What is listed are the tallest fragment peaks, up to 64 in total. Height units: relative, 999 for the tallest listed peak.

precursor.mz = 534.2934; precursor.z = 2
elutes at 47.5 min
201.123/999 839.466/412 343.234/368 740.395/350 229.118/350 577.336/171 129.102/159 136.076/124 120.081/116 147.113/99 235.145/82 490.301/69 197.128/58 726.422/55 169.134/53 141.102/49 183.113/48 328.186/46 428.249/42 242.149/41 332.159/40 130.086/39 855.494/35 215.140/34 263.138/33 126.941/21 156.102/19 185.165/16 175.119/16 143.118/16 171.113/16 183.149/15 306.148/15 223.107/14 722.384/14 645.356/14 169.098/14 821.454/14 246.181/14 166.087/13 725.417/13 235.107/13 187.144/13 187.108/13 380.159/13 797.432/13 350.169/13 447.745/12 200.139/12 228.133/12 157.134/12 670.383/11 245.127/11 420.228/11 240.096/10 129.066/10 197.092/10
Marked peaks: a2 at 201.123; y7 at 839.466; y3 at 343.234; y6 at 740.395; b2 at 229.118; y5 at 577.336; y1-H2O at 129.102; Imm-Y at 136.076; Imm-F at 120.081; y1 at 147.113; VY-CO internal at 235.145; y4 at 490.301; PV internal at 197.128; PV-CO internal at 169.134; b3 at 328.186; SFP internal at 332.159; y1-NH3 at 130.086; VY internal at 263.138; y6-H2O at 722.384; y7-H2O at 821.454; y2 at 246.181; SF internal at 235.107; VYS internal at 350.169; FP internal at 245.127
Candidate: DIVYSFPVK (99%)
Mods: none
Intensity explained: 85%
Protein: Malate dehydrogenase, cytoplasmic (MDH1, A0A2B4R9X0)
Residues: 792-800
Observed mass: 1066.572 Da
Order taken from the database: D1-I2

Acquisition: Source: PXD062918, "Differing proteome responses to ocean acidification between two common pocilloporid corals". Sample organism: Stylophora pistillata. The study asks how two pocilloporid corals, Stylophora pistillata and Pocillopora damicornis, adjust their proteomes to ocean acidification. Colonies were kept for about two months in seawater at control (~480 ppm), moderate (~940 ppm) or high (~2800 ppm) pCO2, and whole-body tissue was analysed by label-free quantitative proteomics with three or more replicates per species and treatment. The sample: material: whole body tissue; treatment: seawater pCO2 ~940 ppm; time: 62 days; medium: seawater at 28 C; method: Q Exactive HF, label-free. Protease for the digest: trypsin. The fragments were produced by HCD.